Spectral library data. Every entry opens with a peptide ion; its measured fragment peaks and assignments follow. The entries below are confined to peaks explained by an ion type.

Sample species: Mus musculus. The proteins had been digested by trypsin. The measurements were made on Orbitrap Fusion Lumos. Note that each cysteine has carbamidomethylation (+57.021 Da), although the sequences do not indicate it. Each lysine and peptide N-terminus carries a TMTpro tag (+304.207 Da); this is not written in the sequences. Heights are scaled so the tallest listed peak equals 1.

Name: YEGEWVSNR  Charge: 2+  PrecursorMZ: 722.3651
112.088 ... 0.15 <Imm-R-NH3>
136.076 ... 0.34 <Imm-Y>
158.094 ... 0.30 <y1-NH3>
159.092 ... 0.48 <Imm-W>
175.120 ... 1.00 <y1>
272.137 ... 0.19 <y2-NH3>
305.217 ... 0.37 <intact tag>
359.170 ... 0.16 <y3-NH3>
376.197 ... 0.13 <y3>
440.284 ... 0.19 <a1>
468.281 ... 0.25 <b1>
597.321 ... 0.12 <b2>
661.341 ... 0.59 <y5>
755.396 ... 0.14 <a4>
783.390 ... 0.75 <b4>
847.410 ... 0.56 <y7>
969.463 ... 0.35 <b5>
976.448 ... 0.16 <y8>
1068.541 ... 0.13 <b6>
Probability correct: 0.99

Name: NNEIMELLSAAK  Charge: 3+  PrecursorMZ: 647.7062
104.054 ... 0.31 <Imm-M>
261.091 ... 0.28 <int. ME>
451.323 ... 0.51 <y1>
522.362 ... 0.39 <y2>
662.341 ... 0.87 <b3>
680.429 ... 0.24 <y4>
775.430 ... 1.00 <b4>
793.511 ... 0.22 <y5>
906.462 ... 0.32 <b5>
1035.522 ... 0.54 <b6>
Probability correct: 0.99